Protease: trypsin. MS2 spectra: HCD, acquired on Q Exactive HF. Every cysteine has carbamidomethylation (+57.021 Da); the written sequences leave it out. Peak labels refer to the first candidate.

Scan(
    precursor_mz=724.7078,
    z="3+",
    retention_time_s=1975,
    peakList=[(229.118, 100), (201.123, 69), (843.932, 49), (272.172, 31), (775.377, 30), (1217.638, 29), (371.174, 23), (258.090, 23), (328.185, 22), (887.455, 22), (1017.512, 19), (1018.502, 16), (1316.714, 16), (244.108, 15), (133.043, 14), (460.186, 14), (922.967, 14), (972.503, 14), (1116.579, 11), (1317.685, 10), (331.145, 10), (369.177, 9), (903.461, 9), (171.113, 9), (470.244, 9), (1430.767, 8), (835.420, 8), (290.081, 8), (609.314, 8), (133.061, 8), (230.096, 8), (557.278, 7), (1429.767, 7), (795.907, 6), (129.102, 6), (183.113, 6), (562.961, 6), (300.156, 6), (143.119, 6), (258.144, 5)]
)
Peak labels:
272.172: y2 +PR
775.377: y6
903.461: y7 +K
1017.512: y8 +N
1116.579: y9 +V
1217.638: y10 +T
609.314: y10^2
1316.714: y11 +V
1429.767: y12 +L
843.932: y14^2 +PC
887.455: y15^2 +S
922.967: y16^2 +A
972.503: y17^2 +V
229.118: b2 +VE
328.185: b3 +V
331.145: y5-NH3^2
835.420: y14-NH3^2
795.907: b15-H2O^2
201.123: a2
143.119: int. VA-CO
171.113: int. VA
230.096: int. PC-CO
258.090: int. PC
258.144: int. VAS
300.156: int. EVA
371.174: int. PCL
470.244: int. PCLV
133.043: imm(C(cam))
1430.767: y12 isotope
Best match: VEVASPCLVTVNKPNYEPR
Certainty: 0.99
Other contenders: none
Elemental formula: C95H154N26O30S | Calculated mass: 2171.1045 Da | Mass error: -1.3 ppm | Bonds covered: 12 of 18 | Precursor neutral mass: 2171.102 Da